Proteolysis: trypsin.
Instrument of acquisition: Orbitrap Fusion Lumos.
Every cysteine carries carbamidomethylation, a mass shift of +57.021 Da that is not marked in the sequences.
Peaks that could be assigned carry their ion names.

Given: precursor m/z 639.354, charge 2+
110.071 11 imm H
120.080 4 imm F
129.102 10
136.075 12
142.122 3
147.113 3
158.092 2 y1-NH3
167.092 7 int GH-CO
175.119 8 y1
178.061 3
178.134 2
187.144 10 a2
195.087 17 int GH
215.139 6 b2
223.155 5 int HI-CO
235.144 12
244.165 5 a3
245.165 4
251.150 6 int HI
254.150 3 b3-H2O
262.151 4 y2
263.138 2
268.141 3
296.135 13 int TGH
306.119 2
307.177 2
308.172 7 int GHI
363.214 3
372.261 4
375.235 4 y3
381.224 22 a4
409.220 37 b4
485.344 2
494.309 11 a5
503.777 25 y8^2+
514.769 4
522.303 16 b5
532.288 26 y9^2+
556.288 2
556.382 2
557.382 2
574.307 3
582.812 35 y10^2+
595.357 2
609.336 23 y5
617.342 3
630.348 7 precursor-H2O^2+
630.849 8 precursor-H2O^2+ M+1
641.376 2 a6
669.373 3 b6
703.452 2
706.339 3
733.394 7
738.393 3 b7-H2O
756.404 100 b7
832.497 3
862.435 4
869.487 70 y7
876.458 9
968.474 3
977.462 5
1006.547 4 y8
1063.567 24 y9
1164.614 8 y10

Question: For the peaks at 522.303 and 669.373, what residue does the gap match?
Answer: The gap equals 147.070 and corresponds to phenylalanine (F), which has a residue mass of 147.068.

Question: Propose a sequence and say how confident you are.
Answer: {"ITGHIFSFLSR": "99%"}
Apparently also in the isolation window: YVGDKIEYIEFAIKPK, 3+, precursor 638.35. Ions: y1 147.113, b2 263.138, y3 372.261, y4 485.344, y5 556.382, y6 703.452, y7 832.497, b8 968.474